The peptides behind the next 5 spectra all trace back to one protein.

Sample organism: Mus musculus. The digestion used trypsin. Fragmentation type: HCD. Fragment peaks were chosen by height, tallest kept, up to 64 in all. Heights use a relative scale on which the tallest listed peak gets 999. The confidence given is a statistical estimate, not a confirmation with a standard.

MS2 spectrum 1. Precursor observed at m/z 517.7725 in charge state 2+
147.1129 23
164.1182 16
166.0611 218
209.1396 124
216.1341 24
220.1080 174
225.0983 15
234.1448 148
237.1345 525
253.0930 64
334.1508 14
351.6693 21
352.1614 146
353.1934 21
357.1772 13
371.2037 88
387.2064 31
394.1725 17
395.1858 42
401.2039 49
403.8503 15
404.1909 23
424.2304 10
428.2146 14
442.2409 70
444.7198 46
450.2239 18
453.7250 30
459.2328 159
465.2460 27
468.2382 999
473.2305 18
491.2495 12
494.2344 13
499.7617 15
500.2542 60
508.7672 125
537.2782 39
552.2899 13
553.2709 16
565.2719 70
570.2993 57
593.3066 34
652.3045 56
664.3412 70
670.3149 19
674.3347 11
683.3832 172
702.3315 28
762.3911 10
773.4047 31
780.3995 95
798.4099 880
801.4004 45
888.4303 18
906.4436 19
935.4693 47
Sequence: VHDLQAHSK
Posterior probability: 0.99
Peak assignments:
* 147.1129 = y1
* 209.1396 = a2
* 216.1341 = y2-H2O
* 225.0983 = HS internal
* 234.1448 = y2
* 237.1345 = b2
* 253.0930 = HD internal
* 334.1508 = b3-H2O
* 352.1614 = b3
* 353.1934 = y3-H2O
* 357.1772 = DLQ internal
* 371.2037 = y3
* 401.2039 = b7(2+)
* 424.2304 = y4-H2O
* 428.2146 = DLQA internal
* 442.2409 = y4
* 444.7198 = b8(2+)
* 459.2328 = y8-H2O(2+)
* 465.2460 = b4
* 468.2382 = y8(2+)
* 494.2344 = HDLQ internal
* 508.7672 = precursor-H2O(2+)
* 552.2899 = y5-H2O
* 553.2709 = y5-NH3
* 570.2993 = y5
* 593.3066 = b5
* 664.3412 = b6
* 683.3832 = y6
* 773.4047 = a7
* 780.3995 = y7-H2O
* 798.4099 = y7
* 801.4004 = b7
* 888.4303 = b8
* 935.4693 = y8

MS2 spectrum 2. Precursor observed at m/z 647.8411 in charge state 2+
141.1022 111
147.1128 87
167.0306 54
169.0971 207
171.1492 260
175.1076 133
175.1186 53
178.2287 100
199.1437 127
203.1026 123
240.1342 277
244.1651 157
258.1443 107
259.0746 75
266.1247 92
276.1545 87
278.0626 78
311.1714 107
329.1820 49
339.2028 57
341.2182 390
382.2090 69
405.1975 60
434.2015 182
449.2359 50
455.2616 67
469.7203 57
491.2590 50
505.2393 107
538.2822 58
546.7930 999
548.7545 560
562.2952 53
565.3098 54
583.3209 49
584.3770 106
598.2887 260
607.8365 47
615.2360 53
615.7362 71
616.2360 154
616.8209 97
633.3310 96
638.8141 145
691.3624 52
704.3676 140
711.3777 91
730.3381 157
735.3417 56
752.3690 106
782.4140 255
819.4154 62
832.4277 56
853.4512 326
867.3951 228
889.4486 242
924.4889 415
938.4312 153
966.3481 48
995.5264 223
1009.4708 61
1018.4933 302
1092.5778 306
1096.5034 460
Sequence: TTPAAAAQQNPPK
Posterior probability: 0.99
Peak assignments:
* 147.1128 = y1
* 175.1076 = a2
* 203.1026 = b2
* 240.1342 = PAA internal
* 244.1651 = y2
* 311.1714 = PAAA internal
* 341.2182 = y3
* 382.2090 = PAAAA internal
* 455.2616 = y4
* 538.2822 = y11-NH3(2+)
* 546.7930 = y11(2+)
* 583.3209 = y5
* 711.3777 = y6
* 782.4140 = y7
* 853.4512 = y8
* 924.4889 = y9
* 995.5264 = y10
* 1092.5778 = y11

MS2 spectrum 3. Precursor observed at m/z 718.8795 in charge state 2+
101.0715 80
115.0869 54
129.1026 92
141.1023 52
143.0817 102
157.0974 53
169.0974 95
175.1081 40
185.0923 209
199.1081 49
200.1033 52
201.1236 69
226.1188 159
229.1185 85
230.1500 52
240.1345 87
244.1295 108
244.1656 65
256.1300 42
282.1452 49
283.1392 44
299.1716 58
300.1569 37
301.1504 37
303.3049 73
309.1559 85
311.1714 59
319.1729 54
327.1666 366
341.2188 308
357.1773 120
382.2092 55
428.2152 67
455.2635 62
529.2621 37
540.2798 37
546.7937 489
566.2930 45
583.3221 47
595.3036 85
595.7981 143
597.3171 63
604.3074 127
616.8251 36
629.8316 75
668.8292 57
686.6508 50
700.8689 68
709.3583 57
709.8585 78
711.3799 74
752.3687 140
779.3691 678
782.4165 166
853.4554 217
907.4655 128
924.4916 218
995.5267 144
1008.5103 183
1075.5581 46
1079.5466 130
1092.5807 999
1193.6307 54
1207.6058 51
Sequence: AATTPAAAAQQNPPK
Posterior probability: 0.99
Peak assignments:
* 101.0715 = imm(Q)
* 115.0869 = a2
* 129.1026 = y1-H2O
* 141.1023 = PA-CO internal
* 143.0817 = b2
* 169.0974 = PA internal
* 199.1081 = TP internal
* 200.1033 = AQ internal
* 226.1188 = b3-H2O
* 240.1345 = PAA internal
* 244.1295 = b3
* 244.1656 = y2
* 282.1452 = TTP-H2O internal
* 300.1569 = TTP internal
* 309.1559 = NPP internal
* 311.1714 = PAAA internal
* 327.1666 = b4-H2O
* 341.2188 = y3
* 382.2092 = PAAAA internal
* 455.2635 = y4
* 546.7937 = y11(2+)
* 566.2930 = b7-H2O
* 583.3221 = y5
* 597.3171 = y12(2+)
* 711.3799 = y6
* 782.4165 = y7
* 853.4554 = y8
* 907.4655 = y9-NH3
* 924.4916 = y9
* 995.5267 = y10
* 1075.5581 = y11-NH3
* 1092.5807 = y11
* 1193.6307 = y12

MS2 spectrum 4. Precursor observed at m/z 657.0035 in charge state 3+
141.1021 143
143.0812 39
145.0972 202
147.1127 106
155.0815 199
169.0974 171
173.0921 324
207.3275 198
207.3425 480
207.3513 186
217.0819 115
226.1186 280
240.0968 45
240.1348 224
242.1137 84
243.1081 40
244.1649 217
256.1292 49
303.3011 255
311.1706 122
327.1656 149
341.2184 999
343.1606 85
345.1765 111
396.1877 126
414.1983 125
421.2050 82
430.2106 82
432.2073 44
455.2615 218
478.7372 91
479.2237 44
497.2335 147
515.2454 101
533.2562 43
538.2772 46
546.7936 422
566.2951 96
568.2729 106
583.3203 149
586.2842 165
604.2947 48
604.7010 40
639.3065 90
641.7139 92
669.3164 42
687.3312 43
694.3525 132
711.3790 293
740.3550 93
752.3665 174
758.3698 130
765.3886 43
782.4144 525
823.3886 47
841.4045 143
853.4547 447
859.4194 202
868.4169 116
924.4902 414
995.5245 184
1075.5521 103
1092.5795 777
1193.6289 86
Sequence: ATATSTAATTPAAAAQQNPPK
Posterior probability: 0.99
Peak assignments:
* 141.1021 = PA-CO internal
* 143.0812 = AA internal
* 145.0972 = a2
* 147.1127 = y1
* 155.0815 = b2-H2O
* 169.0974 = PA internal
* 173.0921 = b2
* 226.1186 = b3-H2O
* 240.1348 = PAA internal
* 243.1081 = QN internal
* 244.1649 = y2
* 311.1706 = PAAA internal
* 327.1656 = b4-H2O
* 341.2184 = y3
* 345.1765 = b4
* 414.1983 = b5-H2O
* 432.2073 = b5
* 455.2615 = y4
* 515.2454 = b6-H2O
* 533.2562 = b6
* 538.2772 = y11-NH3(2+)
* 546.7936 = y11(2+)
* 566.2951 = y5-NH3
* 583.3203 = y5
* 586.2842 = b7-H2O
* 604.2947 = b7
* 694.3525 = y6-NH3
* 711.3790 = y6
* 758.3698 = b9-H2O
* 765.3886 = y7-NH3
* 782.4144 = y7
* 853.4547 = y8
* 859.4194 = b10-H2O
* 924.4902 = y9
* 995.5245 = y10
* 1075.5521 = y11-NH3
* 1092.5795 = y11
* 1193.6289 = y12

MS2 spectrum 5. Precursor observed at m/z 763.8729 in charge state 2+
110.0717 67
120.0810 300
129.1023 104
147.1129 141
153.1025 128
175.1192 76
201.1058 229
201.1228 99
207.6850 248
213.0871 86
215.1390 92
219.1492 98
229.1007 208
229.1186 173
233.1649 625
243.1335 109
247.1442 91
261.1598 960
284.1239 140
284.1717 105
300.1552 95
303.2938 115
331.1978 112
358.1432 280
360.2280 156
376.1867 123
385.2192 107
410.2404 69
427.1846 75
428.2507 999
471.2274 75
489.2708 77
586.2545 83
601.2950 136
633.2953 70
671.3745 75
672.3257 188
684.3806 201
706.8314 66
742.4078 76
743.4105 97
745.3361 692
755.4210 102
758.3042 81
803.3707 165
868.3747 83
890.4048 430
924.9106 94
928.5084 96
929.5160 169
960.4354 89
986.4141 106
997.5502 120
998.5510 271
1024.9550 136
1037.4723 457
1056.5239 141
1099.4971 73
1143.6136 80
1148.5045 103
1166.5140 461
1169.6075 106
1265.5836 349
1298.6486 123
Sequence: PMEIDGDVEIPPSK
Posterior probability: 0.99
Peak assignments:
* 129.1023 = y1-H2O
* 147.1129 = y1
* 201.1058 = a2
* 229.1007 = b2
* 331.1978 = y3
* 358.1432 = b3
* 410.2404 = y4-H2O
* 428.2507 = y4
* 471.2274 = b4
* 586.2545 = b5
* 706.8314 = y13-NH3(2+)
* 758.3042 = b7
* 986.4141 = b9
* 1056.5239 = y10
* 1099.4971 = b10
* 1169.6075 = y11
* 1298.6486 = y12
Apparently also in the isolation window: IFVEFSMASETHK, charge 2, m/z 763.37; its peaks: b2 261.1598, y2 284.1717, b3 360.2280, y3 385.2192, b4 489.2708, y5 601.2950, y7 803.3707, y8 890.4048, y9 1037.4723, y10 1166.5140, y11 1265.5836

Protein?
F-box-like/WD repeat-containing protein TBL1X (Tbl1x, Q9QXE7).

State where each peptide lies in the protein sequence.
ATATSTAATTPAAAAQQNPPK (119-139), AATTPAAAAQQNPPK (125-139), TTPAAAAQQNPPK (127-139), PMEIDGDVEIPPSK (161-174), VHDLQAHSK (397-405).

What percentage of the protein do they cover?
Of the 527 residues in the protein, the peptides cover 44, or 8%.